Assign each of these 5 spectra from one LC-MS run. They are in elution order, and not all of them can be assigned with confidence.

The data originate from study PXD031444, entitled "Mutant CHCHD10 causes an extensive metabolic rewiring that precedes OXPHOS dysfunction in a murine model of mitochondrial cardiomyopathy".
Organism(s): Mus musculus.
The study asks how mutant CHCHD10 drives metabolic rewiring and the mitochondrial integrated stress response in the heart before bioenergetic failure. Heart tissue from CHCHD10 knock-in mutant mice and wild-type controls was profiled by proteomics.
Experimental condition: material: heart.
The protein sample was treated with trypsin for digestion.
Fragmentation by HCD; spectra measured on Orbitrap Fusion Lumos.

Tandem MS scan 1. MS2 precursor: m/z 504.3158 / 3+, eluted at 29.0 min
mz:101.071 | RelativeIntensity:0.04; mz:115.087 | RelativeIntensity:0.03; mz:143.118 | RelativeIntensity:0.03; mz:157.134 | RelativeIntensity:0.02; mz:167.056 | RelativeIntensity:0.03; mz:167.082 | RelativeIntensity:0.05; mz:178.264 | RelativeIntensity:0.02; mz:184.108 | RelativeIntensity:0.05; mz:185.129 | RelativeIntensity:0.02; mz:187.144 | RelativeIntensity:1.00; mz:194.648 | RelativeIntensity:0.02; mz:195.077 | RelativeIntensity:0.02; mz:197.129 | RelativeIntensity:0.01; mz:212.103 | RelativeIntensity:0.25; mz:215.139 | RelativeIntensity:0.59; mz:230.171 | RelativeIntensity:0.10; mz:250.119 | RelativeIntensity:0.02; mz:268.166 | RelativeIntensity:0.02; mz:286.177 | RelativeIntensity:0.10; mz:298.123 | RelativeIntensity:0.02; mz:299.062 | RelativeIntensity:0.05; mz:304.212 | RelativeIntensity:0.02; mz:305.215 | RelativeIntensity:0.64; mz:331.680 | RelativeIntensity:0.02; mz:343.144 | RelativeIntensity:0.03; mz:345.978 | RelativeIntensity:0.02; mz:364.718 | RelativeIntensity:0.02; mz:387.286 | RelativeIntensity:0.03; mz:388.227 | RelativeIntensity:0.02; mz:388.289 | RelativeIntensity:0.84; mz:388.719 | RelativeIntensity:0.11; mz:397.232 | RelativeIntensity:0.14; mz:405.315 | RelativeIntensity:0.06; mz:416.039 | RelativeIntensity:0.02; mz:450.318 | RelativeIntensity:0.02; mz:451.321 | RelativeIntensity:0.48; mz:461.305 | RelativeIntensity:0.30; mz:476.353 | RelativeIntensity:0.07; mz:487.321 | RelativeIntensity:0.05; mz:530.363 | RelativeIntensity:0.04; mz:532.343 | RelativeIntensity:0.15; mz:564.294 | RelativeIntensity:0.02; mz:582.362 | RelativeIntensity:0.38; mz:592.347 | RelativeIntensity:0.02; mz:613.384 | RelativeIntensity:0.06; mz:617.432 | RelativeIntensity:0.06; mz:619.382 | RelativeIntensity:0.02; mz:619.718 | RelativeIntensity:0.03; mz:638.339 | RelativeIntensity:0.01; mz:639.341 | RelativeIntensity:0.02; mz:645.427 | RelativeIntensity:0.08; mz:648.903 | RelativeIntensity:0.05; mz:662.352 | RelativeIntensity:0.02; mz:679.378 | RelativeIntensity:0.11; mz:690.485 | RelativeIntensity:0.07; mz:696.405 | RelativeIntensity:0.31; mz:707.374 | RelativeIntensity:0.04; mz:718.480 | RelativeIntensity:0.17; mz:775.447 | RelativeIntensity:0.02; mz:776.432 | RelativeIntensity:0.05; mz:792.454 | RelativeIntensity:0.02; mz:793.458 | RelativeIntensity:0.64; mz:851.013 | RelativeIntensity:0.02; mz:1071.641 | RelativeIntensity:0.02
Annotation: [(451.321, "y1"), (582.362, "y2"), (696.405, "y3"), (793.458, "y4"), (397.232, "y4++"), (613.384, "y5++"), (648.903, "y6++"), (215.139, "b2"), (286.177, "b3"), (718.480, "b4"), (679.378, "y3-NH3"), (775.447, "y4-H2O"), (776.432, "y4-NH3"), (388.719, "y4-NH3++"), (197.129, "b2-H2O"), (268.166, "b3-H2O"), (187.144, "a2"), (690.485, "a4"), (157.134, "int LA-CO"), (184.108, "int PN-CO"), (185.129, "int LA"), (212.103, "int PN"), (343.144, "int PNM"), (530.363, "int K(tmtpro)P"), (617.432, "int LAK(tmtpro)"), (305.215, "intact tag")]
Interpretation: TLAK(tmtpro)PNMK(tmtpro), confident
Explained intensity: 70%; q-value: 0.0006; From protein: Trifunctional enzyme subunit beta, mitochondrial (Hadhb, Q99JY0); Stretches of unproven order: T1-L2

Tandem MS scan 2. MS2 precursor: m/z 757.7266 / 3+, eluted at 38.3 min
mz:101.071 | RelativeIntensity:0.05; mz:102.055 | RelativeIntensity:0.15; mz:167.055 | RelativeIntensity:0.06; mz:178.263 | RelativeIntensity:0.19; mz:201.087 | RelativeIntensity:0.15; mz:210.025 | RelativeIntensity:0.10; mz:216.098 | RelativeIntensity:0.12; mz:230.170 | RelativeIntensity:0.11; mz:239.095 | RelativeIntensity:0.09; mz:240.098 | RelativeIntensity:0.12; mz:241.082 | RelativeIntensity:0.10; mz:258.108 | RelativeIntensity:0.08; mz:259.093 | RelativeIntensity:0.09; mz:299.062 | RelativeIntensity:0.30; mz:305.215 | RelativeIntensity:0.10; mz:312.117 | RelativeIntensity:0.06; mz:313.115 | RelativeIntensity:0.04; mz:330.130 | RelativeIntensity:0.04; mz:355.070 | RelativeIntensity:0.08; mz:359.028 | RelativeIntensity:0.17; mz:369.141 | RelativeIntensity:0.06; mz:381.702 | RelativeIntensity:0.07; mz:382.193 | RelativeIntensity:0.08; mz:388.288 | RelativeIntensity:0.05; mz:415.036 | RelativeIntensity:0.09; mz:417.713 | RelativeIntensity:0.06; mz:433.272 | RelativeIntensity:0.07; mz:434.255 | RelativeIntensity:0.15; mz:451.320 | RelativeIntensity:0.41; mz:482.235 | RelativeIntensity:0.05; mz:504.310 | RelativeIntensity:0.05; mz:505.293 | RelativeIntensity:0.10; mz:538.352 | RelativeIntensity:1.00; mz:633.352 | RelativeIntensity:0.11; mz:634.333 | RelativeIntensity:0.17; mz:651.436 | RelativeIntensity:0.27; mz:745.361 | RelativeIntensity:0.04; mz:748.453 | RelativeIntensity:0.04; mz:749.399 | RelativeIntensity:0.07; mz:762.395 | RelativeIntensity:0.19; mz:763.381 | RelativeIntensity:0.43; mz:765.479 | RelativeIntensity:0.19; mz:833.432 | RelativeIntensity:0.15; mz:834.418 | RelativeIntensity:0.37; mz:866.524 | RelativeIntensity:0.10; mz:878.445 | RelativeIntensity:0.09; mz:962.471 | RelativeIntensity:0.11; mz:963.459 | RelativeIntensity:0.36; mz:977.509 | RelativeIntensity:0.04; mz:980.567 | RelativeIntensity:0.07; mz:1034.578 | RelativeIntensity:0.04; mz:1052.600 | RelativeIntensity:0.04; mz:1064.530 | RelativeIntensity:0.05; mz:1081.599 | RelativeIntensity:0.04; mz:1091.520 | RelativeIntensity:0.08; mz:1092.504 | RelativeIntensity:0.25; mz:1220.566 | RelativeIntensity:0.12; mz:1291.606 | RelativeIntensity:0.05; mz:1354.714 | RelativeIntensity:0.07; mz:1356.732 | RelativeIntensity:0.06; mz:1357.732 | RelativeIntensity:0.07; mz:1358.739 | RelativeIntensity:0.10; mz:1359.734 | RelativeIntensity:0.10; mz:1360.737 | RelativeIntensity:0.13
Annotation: [(451.320, "y1"), (538.352, "y2"), (651.436, "y3"), (765.479, "y4"), (866.524, "y5"), (980.567, "y6"), (434.255, "b1"), (505.293, "b2"), (634.333, "b3"), (763.381, "b4"), (834.418, "b5"), (963.459, "b6"), (1092.504, "b7"), (1220.566, "b8"), (1291.606, "b9"), (748.453, "y4-NH3"), (1034.578, "y7-NH3"), (745.361, "b4-H2O"), (201.087, "int AE"), (216.098, "int NT"), (240.098, "int EQ-H2O"), (241.082, "int EE-H2O"), (258.108, "int EQ"), (259.093, "int EE"), (312.117, "int AEE-H2O"), (330.130, "int AEE"), (101.071, "imm(Q)"), (102.055, "imm(E)"), (305.215, "intact tag")]
Interpretation: (tmtpro)-Q(deam)AEEAEEQANTNLSK(tmtpro), probable
Explained intensity: 62%; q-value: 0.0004; Stretches of unproven order: none

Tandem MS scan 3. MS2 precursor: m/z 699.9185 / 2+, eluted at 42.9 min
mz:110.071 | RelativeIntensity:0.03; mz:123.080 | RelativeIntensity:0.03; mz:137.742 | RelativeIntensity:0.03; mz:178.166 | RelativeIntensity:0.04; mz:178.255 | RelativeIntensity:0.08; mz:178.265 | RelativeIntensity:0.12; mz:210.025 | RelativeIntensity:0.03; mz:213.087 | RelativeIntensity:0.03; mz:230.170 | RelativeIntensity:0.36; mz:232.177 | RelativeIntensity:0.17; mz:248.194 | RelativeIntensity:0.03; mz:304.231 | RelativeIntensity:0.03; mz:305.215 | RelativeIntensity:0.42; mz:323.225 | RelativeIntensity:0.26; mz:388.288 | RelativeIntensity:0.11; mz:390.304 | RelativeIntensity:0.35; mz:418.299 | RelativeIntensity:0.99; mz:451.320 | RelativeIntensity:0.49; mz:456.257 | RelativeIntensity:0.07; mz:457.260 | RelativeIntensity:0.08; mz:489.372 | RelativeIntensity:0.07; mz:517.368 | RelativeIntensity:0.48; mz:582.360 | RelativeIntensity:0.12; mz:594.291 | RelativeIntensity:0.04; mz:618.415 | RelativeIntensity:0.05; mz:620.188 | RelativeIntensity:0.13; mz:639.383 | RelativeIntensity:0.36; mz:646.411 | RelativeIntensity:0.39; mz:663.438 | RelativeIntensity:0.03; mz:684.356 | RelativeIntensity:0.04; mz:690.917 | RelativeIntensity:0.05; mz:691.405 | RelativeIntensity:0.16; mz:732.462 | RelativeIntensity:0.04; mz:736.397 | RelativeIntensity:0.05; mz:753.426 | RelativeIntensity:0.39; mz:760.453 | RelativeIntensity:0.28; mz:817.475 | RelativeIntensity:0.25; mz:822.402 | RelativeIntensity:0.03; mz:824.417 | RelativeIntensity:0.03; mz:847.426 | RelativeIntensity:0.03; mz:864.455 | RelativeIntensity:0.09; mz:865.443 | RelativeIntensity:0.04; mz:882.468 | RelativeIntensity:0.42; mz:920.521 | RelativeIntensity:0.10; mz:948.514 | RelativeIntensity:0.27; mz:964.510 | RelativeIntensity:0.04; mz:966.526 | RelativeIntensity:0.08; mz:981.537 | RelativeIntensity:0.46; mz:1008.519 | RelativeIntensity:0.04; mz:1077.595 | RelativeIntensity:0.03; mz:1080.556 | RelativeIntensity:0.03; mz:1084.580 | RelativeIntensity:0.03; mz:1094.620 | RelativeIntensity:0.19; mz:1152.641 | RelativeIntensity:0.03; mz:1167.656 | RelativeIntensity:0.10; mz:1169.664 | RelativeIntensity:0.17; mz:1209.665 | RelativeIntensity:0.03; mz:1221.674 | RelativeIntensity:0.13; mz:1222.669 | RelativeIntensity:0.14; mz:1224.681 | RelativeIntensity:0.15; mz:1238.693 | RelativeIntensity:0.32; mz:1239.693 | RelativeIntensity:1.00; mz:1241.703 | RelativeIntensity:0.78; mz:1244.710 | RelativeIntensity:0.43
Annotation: [(451.320, "y1"), (582.360, "y2"), (639.383, "y3"), (753.426, "y4"), (882.468, "y5"), (981.537, "y6"), (418.299, "b1"), (517.368, "b2"), (646.411, "b3"), (760.453, "b4"), (817.475, "b5"), (948.514, "b6"), (736.397, "y4-NH3"), (864.455, "y5-H2O"), (865.443, "y5-NH3"), (964.510, "y6-NH3"), (390.304, "a1"), (489.372, "a2"), (618.415, "a3"), (732.462, "a4"), (920.521, "a6"), (690.917, "parent-H2O++"), (691.405, "parent-NH3++"), (305.215, "intact tag")]
Interpretation: (tmtpro)-LVENGMK(tmtpro), confident
Explained intensity: 54%; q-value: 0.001; From protein: Long-chain specific acyl-CoA dehydrogenase, mitochondrial (Acadl, P51174); Stretches of unproven order: none

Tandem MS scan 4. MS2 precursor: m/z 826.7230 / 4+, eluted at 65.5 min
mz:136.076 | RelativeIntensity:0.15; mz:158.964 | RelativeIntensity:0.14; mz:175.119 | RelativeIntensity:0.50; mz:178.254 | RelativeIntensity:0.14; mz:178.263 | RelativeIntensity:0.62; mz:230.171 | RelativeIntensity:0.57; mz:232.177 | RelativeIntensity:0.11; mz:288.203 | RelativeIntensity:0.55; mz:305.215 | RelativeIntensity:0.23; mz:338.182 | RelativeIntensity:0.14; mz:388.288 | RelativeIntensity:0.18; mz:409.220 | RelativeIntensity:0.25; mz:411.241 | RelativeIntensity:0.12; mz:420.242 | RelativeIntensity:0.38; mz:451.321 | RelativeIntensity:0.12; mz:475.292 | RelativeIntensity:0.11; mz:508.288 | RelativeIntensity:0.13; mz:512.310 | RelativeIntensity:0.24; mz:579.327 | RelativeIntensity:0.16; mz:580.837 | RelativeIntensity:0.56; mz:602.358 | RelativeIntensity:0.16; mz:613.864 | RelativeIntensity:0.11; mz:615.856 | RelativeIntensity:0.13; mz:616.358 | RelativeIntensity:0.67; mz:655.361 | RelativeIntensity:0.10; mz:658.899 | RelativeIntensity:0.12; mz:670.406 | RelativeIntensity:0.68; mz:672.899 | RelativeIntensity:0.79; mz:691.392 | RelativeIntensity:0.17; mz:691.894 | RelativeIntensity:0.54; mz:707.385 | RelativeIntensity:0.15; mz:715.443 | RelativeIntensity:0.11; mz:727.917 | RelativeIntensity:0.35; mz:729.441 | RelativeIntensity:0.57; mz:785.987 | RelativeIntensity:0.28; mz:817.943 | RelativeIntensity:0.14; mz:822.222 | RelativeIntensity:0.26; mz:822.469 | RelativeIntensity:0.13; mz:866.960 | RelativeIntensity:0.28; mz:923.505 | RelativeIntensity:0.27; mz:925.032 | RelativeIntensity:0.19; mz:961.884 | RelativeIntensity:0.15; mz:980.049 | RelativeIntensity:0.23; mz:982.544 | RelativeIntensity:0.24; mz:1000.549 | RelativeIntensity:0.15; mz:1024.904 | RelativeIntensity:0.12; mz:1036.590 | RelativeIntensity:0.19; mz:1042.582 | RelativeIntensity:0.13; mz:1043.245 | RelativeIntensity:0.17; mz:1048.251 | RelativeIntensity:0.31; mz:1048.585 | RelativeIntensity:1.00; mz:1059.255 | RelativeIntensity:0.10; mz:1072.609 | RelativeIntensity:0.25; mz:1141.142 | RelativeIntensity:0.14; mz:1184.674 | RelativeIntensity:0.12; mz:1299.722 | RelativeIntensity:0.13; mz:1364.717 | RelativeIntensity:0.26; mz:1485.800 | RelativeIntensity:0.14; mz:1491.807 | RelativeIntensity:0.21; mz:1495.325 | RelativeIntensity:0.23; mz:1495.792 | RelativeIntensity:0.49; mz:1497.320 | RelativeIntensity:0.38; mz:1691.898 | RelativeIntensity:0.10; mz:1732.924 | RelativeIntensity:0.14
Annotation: [(175.119, "y1"), (338.182, "y2"), (409.220, "y3"), (508.288, "y4"), (579.327, "y5"), (707.385, "y6"), (613.864, "y8++"), (670.406, "y9++"), (727.917, "y10++"), (1732.924, "y12"), (866.960, "y12++"), (923.505, "y13++"), (980.049, "y14++"), (1036.590, "y15++"), (691.392, "y15+++"), (961.884, "y20+++"), (420.242, "b1"), (512.310, "b4++"), (580.837, "b5++"), (616.358, "b6++"), (411.241, "b6+++"), (672.899, "b7++"), (729.441, "b8++"), (785.987, "b9++"), (925.032, "b11++"), (982.544, "b12++"), (655.361, "b12+++"), (822.222, "parent-NH3++++"), (136.076, "imm(Y)"), (305.215, "intact tag"), (822.469, "parent-NH3++++ iso1")]
Interpretation: (tmtpro)-DNGK(tmtpro)HALIIYDDLSK(tmtpro)QAVAYR at M+1, confident
Explained intensity: 52%; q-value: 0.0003; From protein: ATP synthase F(1) complex subunit alpha, mitochondrial (Atp5f1a, Q03265); Stretches of unproven order: N2-K4, Y10-D11, S14-K15

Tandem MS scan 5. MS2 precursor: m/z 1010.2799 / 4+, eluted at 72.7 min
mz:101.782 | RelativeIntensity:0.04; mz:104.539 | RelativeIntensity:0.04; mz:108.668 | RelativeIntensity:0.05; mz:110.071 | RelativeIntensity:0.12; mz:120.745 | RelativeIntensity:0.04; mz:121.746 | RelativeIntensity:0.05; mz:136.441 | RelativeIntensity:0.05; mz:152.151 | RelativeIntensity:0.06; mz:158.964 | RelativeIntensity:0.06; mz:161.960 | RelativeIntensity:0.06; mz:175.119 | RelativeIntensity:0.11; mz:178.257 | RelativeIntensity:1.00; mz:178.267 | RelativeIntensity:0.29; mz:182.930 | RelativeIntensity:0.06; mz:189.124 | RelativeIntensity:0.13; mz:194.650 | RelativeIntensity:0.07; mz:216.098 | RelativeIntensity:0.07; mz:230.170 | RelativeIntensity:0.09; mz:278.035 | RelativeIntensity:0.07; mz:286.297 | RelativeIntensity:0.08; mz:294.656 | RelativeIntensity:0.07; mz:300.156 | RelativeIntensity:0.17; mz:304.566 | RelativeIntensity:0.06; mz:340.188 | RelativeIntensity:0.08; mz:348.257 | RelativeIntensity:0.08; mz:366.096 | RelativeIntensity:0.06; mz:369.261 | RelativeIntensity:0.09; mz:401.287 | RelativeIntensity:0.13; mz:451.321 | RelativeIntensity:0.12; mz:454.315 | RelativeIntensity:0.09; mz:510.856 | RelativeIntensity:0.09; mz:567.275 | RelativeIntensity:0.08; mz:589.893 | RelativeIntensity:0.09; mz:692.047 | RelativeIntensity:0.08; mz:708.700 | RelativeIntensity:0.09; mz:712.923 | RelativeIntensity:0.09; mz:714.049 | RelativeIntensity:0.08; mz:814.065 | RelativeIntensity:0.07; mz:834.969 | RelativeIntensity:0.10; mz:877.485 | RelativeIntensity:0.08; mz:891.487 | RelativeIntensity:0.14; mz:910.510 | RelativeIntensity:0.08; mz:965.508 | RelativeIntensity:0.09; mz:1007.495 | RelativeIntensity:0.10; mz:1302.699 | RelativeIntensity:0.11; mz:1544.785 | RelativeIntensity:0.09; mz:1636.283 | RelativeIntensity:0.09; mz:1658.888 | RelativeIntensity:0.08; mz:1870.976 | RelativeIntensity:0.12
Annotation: [(175.119, "y1"), (401.287, "y3"), (1302.699, "y12"), (369.261, "b1++"), (454.315, "b3++"), (510.856, "b4++"), (589.893, "b6++"), (712.923, "b8++"), (891.487, "b11++"), (110.071, "imm(H)")]
Interpretation: (tmtpro)-K(tmtpro)AVLASMDNENM(ox)HTPDIGGQGTTSQAIQDIIR at M+2, possible; or (tmtpro)-K(tmtpro)AVLASMDNENMH(ox)TPDIGGQGTTSQAIQDIIR at M+2, unlikely; or (tmtpro)-K(tmtpro)AVLASMDNENMHTP(ox)DIGGQGTTSQAIQDIIR at M+2, unlikely
Same sequence; the site is what is uncertain.
From protein: Isocitrate dehydrogenase [NAD] subunit gamma 1, mitochondrial (Idh3g, P70404)